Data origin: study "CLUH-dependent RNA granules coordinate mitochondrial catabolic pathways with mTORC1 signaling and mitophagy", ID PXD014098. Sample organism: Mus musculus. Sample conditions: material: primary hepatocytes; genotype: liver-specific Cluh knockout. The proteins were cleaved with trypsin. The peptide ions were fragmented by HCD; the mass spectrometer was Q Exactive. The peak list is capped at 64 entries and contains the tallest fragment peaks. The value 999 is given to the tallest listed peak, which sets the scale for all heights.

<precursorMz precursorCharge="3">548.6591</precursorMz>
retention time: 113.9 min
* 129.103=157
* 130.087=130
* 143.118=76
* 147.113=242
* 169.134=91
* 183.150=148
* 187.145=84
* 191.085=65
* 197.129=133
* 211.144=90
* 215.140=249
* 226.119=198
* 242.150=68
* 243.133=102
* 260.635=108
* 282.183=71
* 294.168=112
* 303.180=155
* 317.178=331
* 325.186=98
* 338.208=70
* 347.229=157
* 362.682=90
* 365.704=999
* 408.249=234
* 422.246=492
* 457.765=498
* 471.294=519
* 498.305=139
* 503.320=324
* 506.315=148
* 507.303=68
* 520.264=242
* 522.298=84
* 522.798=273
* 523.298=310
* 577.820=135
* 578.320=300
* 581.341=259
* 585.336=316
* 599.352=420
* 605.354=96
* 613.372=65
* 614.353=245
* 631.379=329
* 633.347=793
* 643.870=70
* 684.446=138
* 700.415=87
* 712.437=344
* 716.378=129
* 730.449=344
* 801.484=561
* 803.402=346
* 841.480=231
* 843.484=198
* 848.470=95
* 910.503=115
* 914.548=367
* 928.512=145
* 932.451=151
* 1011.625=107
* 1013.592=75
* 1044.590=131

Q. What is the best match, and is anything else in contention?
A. {"HRPELPLAVQGVSLK": "99%"}

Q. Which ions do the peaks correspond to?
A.
- y1-H2O, 129.103
- y1-NH3, 130.087
- y1, 147.113
- internal-LP-CO, 183.150
- internal-LP, 211.144
- y4-NH3++, 215.140
- internal-EL, 243.133
- b4++, 260.635
- internal-PLA, 282.183
- b2, 294.168
- b5++, 317.178
- y3, 347.229
- b6++, 365.704
- b7++, 422.246
- b8++, 457.765
- y5, 503.320
- y10++, 506.315
- b9++, 507.303
- b4, 520.264
- a5, 605.354
- y6-H2O, 613.372
- y6-NH3, 614.353
- y6, 631.379
- b5, 633.347
- y7-H2O, 712.437
- y7, 730.449
- y8, 801.484
- b7, 843.484
- y10, 1011.625
- b9, 1013.592
Likely also present: DRILTLESMNPQVK, charge 3, m/z 548.63; its peaks: y4 471.294, b4 498.305, y5 585.336, b5 599.352, y6 716.378, b7 841.480, b8 928.512, y8 932.451